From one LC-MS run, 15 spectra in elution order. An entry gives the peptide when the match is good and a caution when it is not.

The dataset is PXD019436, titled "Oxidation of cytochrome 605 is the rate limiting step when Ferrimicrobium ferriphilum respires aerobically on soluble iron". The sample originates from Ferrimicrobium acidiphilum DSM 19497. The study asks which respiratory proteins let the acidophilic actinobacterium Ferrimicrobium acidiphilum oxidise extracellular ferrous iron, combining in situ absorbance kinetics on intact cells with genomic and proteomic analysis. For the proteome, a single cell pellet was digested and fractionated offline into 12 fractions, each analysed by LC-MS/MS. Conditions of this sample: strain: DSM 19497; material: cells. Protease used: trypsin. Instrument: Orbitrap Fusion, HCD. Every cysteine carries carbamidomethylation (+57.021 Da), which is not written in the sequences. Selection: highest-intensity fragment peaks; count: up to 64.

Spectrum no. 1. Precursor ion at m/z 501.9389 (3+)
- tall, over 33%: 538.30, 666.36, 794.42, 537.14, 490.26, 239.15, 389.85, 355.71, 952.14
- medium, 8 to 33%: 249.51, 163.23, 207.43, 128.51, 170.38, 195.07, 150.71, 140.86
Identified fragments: 666.36: y5, 794.42: y6 +Q, 538.30: b5, 355.71: b7²⁺ +AT, 239.15: b2-NH3
Interpretation: VRPGQATQQYLSR
P(correct): 0.75
Could also be: something unlisted (0.25)
Measured neutral mass: 1502.795 Da

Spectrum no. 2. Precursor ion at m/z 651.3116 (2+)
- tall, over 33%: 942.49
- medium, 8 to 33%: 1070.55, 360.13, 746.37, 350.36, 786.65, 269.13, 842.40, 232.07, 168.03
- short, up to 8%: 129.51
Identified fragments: 746.37: y6, 942.49: y8 +PV, 1070.55: y9 +Q, 232.07: b2 +AC, 360.13: b3 +Q
Interpretation: ACQPVEAEREL
P(correct): 0.85
Could also be: something unlisted (0.15)
Chemical formula: C53H88N16O20S; Calculated mass: 1300.6082 Da; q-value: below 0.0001; Source protein: SEC-C motif protein (FEAC_18260, A0A0D8FU32); Species: Ferrimicrobium acidiphilum; Measured neutral mass: 1300.609 Da; Termini: one end was not made by the enzyme

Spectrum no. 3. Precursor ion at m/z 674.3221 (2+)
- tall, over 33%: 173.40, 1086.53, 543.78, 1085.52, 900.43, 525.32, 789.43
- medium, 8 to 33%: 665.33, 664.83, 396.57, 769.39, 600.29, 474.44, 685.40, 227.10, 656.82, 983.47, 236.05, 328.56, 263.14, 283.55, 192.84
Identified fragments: 525.32: y5, 769.39: y7 +DE, 900.43: y8 +M, 1085.52: y10 +GQ, 263.14: b2 +VY, 665.33: p-H2O²⁺
Interpretation: VYGQMDEPPGVR
P(correct): 0.90
Chemical formula: C58H90N16O19S; Calculated mass: 1346.6289 Da; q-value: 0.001; Source protein: ATP synthase subunit beta (atpD1, A0A0D8FYN2); Species: Ferrimicrobium acidiphilum; Measured neutral mass: 1346.630 Da; Termini: one end was not made by the enzyme

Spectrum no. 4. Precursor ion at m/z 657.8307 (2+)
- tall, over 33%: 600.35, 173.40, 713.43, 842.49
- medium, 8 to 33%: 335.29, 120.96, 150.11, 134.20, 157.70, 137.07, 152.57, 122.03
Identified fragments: 600.35: y6, 713.43: y7 +I
Interpretation: LDDEEIASVRPA
P(correct): 0.60
Could also be: something unlisted (0.40)
Measured neutral mass: 1313.647 Da

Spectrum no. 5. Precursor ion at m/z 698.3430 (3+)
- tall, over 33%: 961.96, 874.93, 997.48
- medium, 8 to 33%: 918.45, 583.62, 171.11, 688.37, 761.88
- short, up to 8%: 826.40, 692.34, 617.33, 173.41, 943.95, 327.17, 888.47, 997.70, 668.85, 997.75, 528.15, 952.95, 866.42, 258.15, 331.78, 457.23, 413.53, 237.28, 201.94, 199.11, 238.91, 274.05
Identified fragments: 617.33: y5, 688.37: y6 +A, 668.85: y11²⁺, 761.88: y13²⁺ +GE, 826.40: y14²⁺ +E, 874.93: y15²⁺ +P, 918.45: y16²⁺ +S, 961.96: y17²⁺ +S, 997.48: y18²⁺ +A, 171.11: b2 +VA, 258.15: b3 +S, 457.23: b9²⁺, 866.42: y15-NH3²⁺, 952.95: y17-H2O²⁺, 327.17: b4-H2O, 692.34: p-H2O³⁺
Interpretation: VASSPEGERYESIAAEIER
P(correct): 0.99
Chemical formula: C88H141N25O34; Calculated mass: 2092.0073 Da; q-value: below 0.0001; Source protein: Phospho-2-dehydro-3-deoxyheptonate aldolase (aroH1, A0A0D8FY20); Species: Ferrimicrobium acidiphilum; Measured neutral mass: 2092.007 Da; Termini: one end was not made by the enzyme

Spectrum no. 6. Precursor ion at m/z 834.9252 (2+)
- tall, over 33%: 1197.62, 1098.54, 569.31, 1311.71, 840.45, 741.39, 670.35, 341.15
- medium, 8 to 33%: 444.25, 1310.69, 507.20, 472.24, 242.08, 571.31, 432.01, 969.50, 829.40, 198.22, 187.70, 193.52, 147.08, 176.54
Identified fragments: 569.31: y5, 670.35: y6 +T, 741.39: y7 +A, 840.45: y8 +V, 969.50: y9 +E, 1098.54: y10 +E, 1310.69: y12 +IV, 472.24: b5, 571.31: b6 +V, 829.40: b8 +EE, 1197.62: b12, 242.08: b3-H2O, 341.15: b4-H2O, 444.25: a5
Interpretation: N[Deamidated]GSVIVEEVATPQ[Deamidated]PAR
P(correct): 0.98
Chemical formula: C71H117N19O27; Calculated mass: 1667.8366 Da; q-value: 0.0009; Source protein: Phthiocerol synthesis polyketide synthase type I PpsC (ppsC, A0A0D8FW97); Species: Ferrimicrobium acidiphilum; Measured neutral mass: 1667.836 Da

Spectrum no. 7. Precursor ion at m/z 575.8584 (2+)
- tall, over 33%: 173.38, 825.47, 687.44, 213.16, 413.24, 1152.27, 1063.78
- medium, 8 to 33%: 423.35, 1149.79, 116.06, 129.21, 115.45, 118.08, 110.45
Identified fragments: 825.47: y7, 413.24: y7²⁺, 213.16: b2 +VI
Interpretation: VILPHGVLFR
P(correct): 0.60
Could also be: something unlisted (0.40)
Measured neutral mass: 1149.702 Da

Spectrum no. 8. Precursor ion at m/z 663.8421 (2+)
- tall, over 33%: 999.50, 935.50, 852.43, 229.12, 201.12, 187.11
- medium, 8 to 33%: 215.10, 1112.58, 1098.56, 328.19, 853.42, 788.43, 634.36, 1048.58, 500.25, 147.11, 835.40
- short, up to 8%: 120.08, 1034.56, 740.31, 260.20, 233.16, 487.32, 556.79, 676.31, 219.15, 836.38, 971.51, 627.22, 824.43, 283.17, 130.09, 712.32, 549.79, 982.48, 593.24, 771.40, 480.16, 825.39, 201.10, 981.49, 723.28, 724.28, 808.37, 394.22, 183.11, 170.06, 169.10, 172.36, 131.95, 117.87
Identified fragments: 147.11: y1 +K, 260.20: y2 +L, 487.32: y4 +NL, 634.36: y5 +M[Oxidation], 852.43: y6 +W[Dioxidation], 999.50: y7 +F, 500.25: y7²⁺, 1098.56: y8 +V, 549.79: y8²⁺, 229.12: b2 +DL, 328.19: b3 +V, 130.09: y1-NH3, 788.43: y6-CH4SO, 835.40: y6-NH3, 935.50: y7-CH4SO, 982.48: y7-NH3, 1034.56: y8-CH4SO, 201.12: a2, 480.16: W[Dioxidation]M[Oxidation]N internal, 593.24: W[Dioxidation]M[Oxidation]NL internal, 627.22: FW[Dioxidation]M[Oxidation]N internal, 120.08: imm. F
Interpretation: DLVFW[Dioxidation]M[Oxidation]NLLK
P(correct): 0.90
Chemical formula: C62H95N13O17S; Calculated mass: 1325.6690 Da; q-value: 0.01; Source protein: Oligopeptide-binding protein AppA (appA1, A0A0D8FR19); Species: Ferrimicrobium acidiphilum; Measured neutral mass: 1325.670 Da

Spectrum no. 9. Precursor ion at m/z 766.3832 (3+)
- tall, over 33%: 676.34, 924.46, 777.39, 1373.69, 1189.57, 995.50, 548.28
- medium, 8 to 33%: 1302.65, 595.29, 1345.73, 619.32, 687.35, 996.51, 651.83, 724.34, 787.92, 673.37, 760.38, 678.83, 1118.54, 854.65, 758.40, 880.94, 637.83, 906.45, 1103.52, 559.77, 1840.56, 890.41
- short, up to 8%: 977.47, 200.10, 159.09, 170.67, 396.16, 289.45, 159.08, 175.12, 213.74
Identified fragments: 175.12: y1 +R, 548.28: y4 +PFE, 619.32: y5 +A, 676.34: y6 +G, 777.39: y7 +T, 924.46: y8 +F, 995.50: y9 +A, 200.10: b2 +AQ, 890.41: b7, 1118.54: b9 +ID, 559.77: b9²⁺, 1189.57: b10 +A, 595.29: b10²⁺, 1302.65: b11 +L, 651.83: b11²⁺, 1373.69: b12 +A, 687.35: b12²⁺, 906.45: y8-H2O, 678.83: b12-NH3²⁺, 760.38: p-H2O³⁺, 159.08: TG internal, 159.09: imm. W
Interpretation: AQSW[Trp->Kynurenin]LHYIDALAFTGAPFER
P(correct): 0.80
Could also be: something unlisted (0.20)
Measured neutral mass: 2296.128 Da

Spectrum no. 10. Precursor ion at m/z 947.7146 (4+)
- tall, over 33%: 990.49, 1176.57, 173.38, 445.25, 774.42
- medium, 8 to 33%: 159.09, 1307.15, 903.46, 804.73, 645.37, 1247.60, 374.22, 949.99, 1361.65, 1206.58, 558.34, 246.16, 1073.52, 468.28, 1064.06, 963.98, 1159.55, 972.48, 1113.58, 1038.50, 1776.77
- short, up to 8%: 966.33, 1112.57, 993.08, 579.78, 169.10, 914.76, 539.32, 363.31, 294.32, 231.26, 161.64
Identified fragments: 246.16: y2 +AR, 374.22: y3 +Q, 445.25: y4 +A, 558.34: y5 +L, 645.37: y6 +S, 774.42: y7 +E, 903.46: y8 +Q[Deamidated], 990.49: y9 +S, 1176.57: y10 +W, 1247.60: y11 +A, 1361.65: y12 +N, 1776.77: y17, 468.28: b5, 539.32: b6 +A, 949.99: b18²⁺, 1064.06: b20²⁺ +LD, 972.48: y9-H2O, 1159.55: y10-NH3, 579.78: y10-H2O²⁺, 169.10: PA internal, 159.09: imm. W
Interpretation: ISPAVASWCGPKPITLGYLDGN[Deamidated]GANAWSQ[Deamidated]ESLAQAR
P(correct): 0.75
Could also be: something unlisted (0.25)
Measured neutral mass: 3786.829 Da

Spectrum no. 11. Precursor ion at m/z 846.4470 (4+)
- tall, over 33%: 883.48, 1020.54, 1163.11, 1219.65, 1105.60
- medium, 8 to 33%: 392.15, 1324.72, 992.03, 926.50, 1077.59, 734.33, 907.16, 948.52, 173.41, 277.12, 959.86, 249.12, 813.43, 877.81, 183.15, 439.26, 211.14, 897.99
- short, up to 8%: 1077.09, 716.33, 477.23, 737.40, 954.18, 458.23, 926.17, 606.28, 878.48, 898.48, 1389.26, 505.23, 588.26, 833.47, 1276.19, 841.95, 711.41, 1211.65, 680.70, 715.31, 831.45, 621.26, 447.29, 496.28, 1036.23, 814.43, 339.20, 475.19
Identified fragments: 711.41: y12²⁺, 833.47: y14²⁺ +ML, 897.99: y15²⁺ +E, 948.52: y16²⁺ +T, 992.03: y17²⁺ +S, 1020.54: y18²⁺ +G, 680.70: y18³⁺, 1077.09: y19²⁺ +L, 1105.60: y20²⁺ +G, 737.40: y20³⁺, 1163.11: y21²⁺ +D, 1219.65: y22²⁺ +I, 813.43: y22³⁺, 1276.19: y23²⁺ +I, 1324.72: y24²⁺ +P, 883.48: y24³⁺, 907.16: y25³⁺ +A, 926.17: y26³⁺ +G, 959.86: y27³⁺ +T, 277.12: b2 +FE, 392.15: b3 +D, 505.23: b4 +L, 606.28: b5 +T, 734.33: b7 +GA, 588.26: b5-H2O, 716.33: b7-H2O, 249.12: a2, 477.23: a4, 841.95: p-NH3⁴⁺, 183.15: PI-CO internal, 211.14: PI internal, 339.20: GAPI internal, 439.26: PIID internal, 496.28: PIIDG internal, 926.50: y26³⁺ M+1, 1077.59: y19²⁺ M+1
Interpretation: FEDLTGAPIIDGLGSTEMLHIFLANRPGQIR as its M+1 isotope
P(correct): 0.99
Chemical formula: C151H241N41O45S; Calculated mass: 3380.7551 Da; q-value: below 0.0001; Source protein: Benzoate--CoA ligase (bclA, A0A0D8FXU4); Species: Ferrimicrobium acidiphilum; Measured neutral mass: 3381.759 Da (M+1 peak)

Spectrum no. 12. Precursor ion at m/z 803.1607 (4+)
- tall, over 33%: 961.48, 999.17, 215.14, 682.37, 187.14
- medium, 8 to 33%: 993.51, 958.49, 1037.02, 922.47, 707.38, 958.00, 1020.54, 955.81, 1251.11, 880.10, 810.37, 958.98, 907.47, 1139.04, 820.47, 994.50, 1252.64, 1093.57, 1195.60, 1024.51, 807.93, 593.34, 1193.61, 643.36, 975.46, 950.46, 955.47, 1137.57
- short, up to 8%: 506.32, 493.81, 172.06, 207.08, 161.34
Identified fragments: 593.34: y5, 707.38: y6 +N, 820.47: y7 +L, 643.36: y12²⁺, 807.93: y15²⁺ +ELS, 922.47: y17²⁺ +ND, 958.00: y18²⁺ +A, 993.51: y19²⁺ +A, 1037.02: y20²⁺ +S, 1093.57: y21²⁺ +L, 1193.61: y23²⁺ +AE, 1251.11: y24²⁺ +N[Deamidated], 880.10: y25³⁺ +H, 961.48: y27³⁺ +PF, 999.17: y28³⁺ +I, 215.14: b2 +TL, 1024.51: b9, 1139.04: b22²⁺, 1195.60: b23²⁺ +L, 187.14: a2, 958.49: y18²⁺ M+1
Interpretation: TLIPFHN[Deamidated]AELSAANDELSHGSALLNSFLAR
P(correct): 0.90
Chemical formula: C142H221N39O46; Calculated mass: 3208.6153 Da; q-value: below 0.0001; Source protein: Foldase protein PrsA (prsA, A0A0D8FUV8); Species: Ferrimicrobium acidiphilum; Measured neutral mass: 3208.614 Da

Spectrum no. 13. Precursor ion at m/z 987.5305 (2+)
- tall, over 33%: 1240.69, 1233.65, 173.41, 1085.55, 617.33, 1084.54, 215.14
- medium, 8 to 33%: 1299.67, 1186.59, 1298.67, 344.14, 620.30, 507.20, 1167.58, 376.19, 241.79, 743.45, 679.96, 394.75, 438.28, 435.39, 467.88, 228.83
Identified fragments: 743.45: y7, 1240.69: y12, 344.14: b3 +DDL, 507.20: b4 +Y, 620.30: b5 +L
Interpretation: DDLYLIPTAEVPLTSLGR as its M+1 isotope
P(correct): 0.75
Could also be: something unlisted (0.25)
Measured neutral mass: 1973.046 Da (M+1 peak)

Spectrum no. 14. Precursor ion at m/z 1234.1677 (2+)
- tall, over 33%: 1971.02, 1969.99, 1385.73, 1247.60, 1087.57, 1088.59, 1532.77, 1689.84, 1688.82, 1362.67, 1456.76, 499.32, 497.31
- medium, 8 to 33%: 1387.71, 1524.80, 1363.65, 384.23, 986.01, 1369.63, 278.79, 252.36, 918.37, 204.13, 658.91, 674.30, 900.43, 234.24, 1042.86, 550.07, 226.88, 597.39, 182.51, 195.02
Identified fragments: 204.13: y2 +GK, 499.32: y5 +PVV, 1362.67: y13, 1532.77: y15 +AV, 1688.82: y17 +GV, 1969.99: y20 +PAL, 497.31: b6
Interpretation: AGLIAAPALGVAVASFDEQGEPVVGK as its M+1 isotope
P(correct): 0.60
Could also be: something unlisted (0.40)
Measured neutral mass: 2466.321 Da (M+1 peak)

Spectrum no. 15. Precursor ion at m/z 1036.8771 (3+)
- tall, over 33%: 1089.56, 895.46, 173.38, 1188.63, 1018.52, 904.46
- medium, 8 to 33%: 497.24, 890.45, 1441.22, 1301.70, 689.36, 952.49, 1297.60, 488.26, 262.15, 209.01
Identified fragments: 262.15: y2 +SR, 890.45: y8, 1018.52: y9 +Q, 1089.56: y10 +A, 1188.63: y11 +V, 1301.70: y12 +L, 904.46: b16²⁺, 895.46: b16-H2O²⁺, 952.49: b17-NH3²⁺
Interpretation: VQLNVEEVRNPELDATLVAQSIADQ[Deamidated]ISR
P(correct): 0.25
Could also be: VQLNVEEVRNPELDATLVAQ[Deamidated]SIADQISR (0.20); something unlisted (0.55)
Localization is not certain.
Measured neutral mass: 3107.609 Da